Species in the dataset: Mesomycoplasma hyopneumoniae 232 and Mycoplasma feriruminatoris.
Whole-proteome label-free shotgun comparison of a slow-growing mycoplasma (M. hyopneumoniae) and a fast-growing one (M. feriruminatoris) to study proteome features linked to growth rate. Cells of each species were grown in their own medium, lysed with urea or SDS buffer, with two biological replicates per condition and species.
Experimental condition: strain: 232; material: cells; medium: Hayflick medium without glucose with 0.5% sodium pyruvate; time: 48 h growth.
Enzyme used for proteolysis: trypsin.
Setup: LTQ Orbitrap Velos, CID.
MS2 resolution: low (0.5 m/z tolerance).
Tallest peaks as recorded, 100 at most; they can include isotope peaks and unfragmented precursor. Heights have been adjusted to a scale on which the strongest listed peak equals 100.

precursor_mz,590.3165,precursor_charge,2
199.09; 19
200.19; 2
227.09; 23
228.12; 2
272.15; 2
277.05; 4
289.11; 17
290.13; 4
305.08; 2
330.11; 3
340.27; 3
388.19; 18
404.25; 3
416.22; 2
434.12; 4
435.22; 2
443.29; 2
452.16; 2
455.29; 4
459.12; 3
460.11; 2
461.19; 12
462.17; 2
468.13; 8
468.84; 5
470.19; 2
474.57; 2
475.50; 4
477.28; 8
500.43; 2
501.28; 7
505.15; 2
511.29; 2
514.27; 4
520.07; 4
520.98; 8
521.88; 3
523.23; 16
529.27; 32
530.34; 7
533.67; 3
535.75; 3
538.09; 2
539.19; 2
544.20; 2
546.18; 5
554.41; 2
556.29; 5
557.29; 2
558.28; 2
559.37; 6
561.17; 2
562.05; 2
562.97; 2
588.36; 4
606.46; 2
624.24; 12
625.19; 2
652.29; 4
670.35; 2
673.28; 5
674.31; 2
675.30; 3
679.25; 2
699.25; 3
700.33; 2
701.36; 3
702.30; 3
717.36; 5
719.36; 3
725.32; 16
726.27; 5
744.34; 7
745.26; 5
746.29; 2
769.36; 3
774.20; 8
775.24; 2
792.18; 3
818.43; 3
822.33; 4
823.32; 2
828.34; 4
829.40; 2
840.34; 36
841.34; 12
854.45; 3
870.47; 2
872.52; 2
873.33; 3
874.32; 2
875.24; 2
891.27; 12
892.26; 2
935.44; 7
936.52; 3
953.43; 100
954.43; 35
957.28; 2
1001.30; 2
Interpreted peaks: y3 +AAK 289.11, y4 +D 404.25, y5 +G 461.19, y6 +Y 624.24, y7 +T 725.32, y8 +D 840.34, y9 +I 953.43, b2 +LI 227.09, b3 +I 340.27, b4 +D 455.29, b5 +T 556.29, b6 +Y 719.36, b8 +GD 891.27, y8-H2O 822.33, y9-H2O 935.44, b6-H2O 701.36, b8-H2O 873.33, a2 199.09, y5 isotope 462.17, y6 isotope 625.19, y7 isotope 726.27, y8 isotope 841.34, b8 isotope 892.26, y9-H2O isotope 936.52, y9 isotope 954.43
Rank 1: LIIDTYGDAAK
Probability: 99%
Mods: none | Calculated monoisotopic mass: 1178.6183 Da | Mass error: +0.1 ppm | Matched intensity: 54% | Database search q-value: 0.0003 | From protein: Methionine adenosyltransferase (metK, Q600K5) | Residues: 240-250 | Organism: Mesomycoplasma hyopneumoniae